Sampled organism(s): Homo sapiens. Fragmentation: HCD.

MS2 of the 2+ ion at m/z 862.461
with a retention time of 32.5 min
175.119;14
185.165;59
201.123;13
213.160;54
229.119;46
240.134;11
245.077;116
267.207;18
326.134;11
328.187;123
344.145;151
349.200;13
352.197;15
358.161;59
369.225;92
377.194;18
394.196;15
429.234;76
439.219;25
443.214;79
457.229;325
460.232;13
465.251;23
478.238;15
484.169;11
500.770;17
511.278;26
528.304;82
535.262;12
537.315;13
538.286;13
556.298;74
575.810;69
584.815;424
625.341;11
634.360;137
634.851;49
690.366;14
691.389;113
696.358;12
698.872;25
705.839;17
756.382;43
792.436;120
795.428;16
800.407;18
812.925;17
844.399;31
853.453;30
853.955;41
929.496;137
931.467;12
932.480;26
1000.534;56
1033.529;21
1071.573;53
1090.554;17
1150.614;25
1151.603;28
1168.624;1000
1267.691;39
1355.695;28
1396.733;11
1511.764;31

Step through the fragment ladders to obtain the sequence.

Precursor at m/z 862.461 and 2+, hence neutral mass 1722.907 Da.

y ions, from the C-terminus, starting at water plus a proton (19.018):
y1 175.119: +156.101 = R
y3 369.225: +194.106 = a mass that would fit P + P
y5 537.315: +168.090 = perhaps A + P (order unknown)
y7 691.389: +154.074 = perhaps G + P (order unknown)
y8 792.436: +101.047 = T
y9 929.496: +137.060 = H
y10 1000.534: +71.038 = A
y11 1071.573: +71.039 = A
y12 1168.624: +97.051 = P
y13 1267.691: +99.067 = V
y14 1396.733: +129.042 = E
y15 1511.764: +115.031 = D
What is left from the last y ion to MH+: 212.15 = perhaps L/I + V (order unknown)

Reading the b ions from the N-terminus, with a proton (1.007) as the start:
b2 213.160: +212.153 = perhaps L/I + V (order unknown)
b3 328.187: +115.027 = D
b4 457.229: +129.042 = E
b5 556.298: +99.069 = V
b(n) 795.428: +239.130 = an unread stretch
b(n) 932.480: +137.052 = H
b(n) 1033.529: +101.049 = T
b(n) 1090.554: +57.025 = G
b(n) 1355.695: +265.141 = perhaps H + K (order unknown)
What remains between the final b ion and the whole peptide (MH+, less water)? 350.21 = an unread stretch

Across the two ladders, b 1090.554 to the complement of y 537.315: 97.05 = P

Combined: [212.153]DEVPAAHTGP[168.090][194.106]R. These steps give only the mass of each gap.

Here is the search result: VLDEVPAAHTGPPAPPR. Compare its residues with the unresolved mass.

VL accounts for the 212.153 gap (calc. 212.152).
PA accounts for the 168.090 gap (calc. 168.090).
PP accounts for the 194.106 gap (calc. 194.106).
Calculated mass 1722.905 Da; observed 1722.907 Da.

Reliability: confident
Annotated peaks:
1168.624,y12
584.815,y12++
457.229,b4
344.145,internal DEV
929.496,y9
328.187,b3
792.436,y8
245.077,internal DE
691.389,y7
369.225,y3
528.304,a5
429.234,a4
556.298,b5
575.810,y12-H2O++
185.165,a2
358.161,internal LDE
1000.534,y10
213.160,b2
1071.573,y11
229.119,internal LD
756.382,y15++
853.955,precursor-NH3++
1267.691,y13
1511.764,y15
853.453,precursor-H2O++
1355.695,b14
1151.603,y12-NH3
932.480,b9
1150.614,y12-H2O
698.872,y14++
439.219,b4-H2O
465.251,y9++
1033.529,b10
377.194,internal PAAH
1090.554,b11
500.770,y10++
812.925,y16++
795.428,b8
478.238,internal PAAHT
352.197,y3-NH3
175.119,y1
537.315,y5
538.286,b5-H2O
201.123,internal LD-CO
535.262,internal PAAHTG
240.134,internal PAA
326.134,internal DEV-H2O
1396.733,y14
625.341,y13-H2O++